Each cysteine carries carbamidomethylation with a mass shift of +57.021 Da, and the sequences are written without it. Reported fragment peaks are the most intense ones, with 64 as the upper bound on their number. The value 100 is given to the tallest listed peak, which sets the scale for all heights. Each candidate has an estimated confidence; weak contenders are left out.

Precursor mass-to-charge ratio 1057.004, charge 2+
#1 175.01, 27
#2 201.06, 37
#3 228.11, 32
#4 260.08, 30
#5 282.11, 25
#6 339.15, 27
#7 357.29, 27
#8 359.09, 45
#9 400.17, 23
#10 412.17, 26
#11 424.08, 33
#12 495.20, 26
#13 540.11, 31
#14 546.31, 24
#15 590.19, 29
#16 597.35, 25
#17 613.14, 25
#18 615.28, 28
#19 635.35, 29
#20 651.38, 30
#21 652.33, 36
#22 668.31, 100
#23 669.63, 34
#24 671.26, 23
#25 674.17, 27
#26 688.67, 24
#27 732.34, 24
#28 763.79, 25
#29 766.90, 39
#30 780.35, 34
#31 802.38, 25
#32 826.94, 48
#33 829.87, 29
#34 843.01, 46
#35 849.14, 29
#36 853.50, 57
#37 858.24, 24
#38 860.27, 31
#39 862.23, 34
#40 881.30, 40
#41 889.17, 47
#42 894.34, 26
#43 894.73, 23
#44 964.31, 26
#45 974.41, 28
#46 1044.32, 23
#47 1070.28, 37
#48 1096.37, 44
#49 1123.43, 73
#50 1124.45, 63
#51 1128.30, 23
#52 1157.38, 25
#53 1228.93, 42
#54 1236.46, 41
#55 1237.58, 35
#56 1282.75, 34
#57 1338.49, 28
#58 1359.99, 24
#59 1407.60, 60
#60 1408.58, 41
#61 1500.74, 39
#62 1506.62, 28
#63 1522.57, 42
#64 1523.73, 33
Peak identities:
260.08 → b3
412.17 → b5-H2O
424.08 → y3
540.11 → b6-H2O
597.35 → b7-H2O
615.28 → b7
668.31 → y5
1070.28 → y8
1157.38 → y9 or b12
Proposed peptide: SATLGQGIDISNCQPFNYK
Confidence: 90%
Competing matches: none found
Formula: C91H141N25O31S; Calculated monoisotopic mass: 2111.9946 Da; Intensity explained: 15%; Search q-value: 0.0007; Observed mass: 2111.993 Da

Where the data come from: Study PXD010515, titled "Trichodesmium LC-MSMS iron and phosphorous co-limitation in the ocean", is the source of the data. This one is from Trichodesmium erythraeum IMS101. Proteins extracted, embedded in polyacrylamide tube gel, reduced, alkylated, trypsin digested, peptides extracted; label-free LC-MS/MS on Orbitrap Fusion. Sample details: strain: IMS101. The protease here was trypsin. Instrument: Orbitrap Fusion. Fragment m/z values are accurate only to about 0.5.